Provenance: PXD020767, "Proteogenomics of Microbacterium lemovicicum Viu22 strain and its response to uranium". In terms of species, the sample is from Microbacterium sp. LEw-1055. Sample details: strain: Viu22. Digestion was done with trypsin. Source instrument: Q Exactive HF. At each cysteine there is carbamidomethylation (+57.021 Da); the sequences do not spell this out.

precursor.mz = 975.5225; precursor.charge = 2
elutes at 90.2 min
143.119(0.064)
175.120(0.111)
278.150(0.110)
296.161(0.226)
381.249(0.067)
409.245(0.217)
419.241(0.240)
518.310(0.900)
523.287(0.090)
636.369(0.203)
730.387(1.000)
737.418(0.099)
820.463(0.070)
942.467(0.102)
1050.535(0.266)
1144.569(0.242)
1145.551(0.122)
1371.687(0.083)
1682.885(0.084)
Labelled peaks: {"y1 +R": 175.120, "y3 +PF": 419.241, "y4 +V": 518.310, "y6 +PD": 730.387, "y8 +PD": 942.467, "y10 +TT": 1144.569, "y12 +NI": 1371.687, "y15 +PTI": 1682.885, "a2": 143.119, "internal PPT-18": 278.150, "internal PPT": 296.161, "internal PPTI": 409.245, "internal PPTIN": 523.287, "internal PPTINI": 636.369}
Proposed sequence: VAPPTINITTPDPDVPFR
Match confidence: 90%
Modifications: none
Molecular formula: C89H140N22O27
Theoretical neutral mass: 1949.0258 Da
Precursor error: +2.4 ppm
Bond coverage: 8 of 17
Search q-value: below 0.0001
Measured neutral mass: 1949.030 Da
Order not shown by the fragments: V1-P3, P4-I6, N7-I8, P11-D12, P13-D14, P16-F17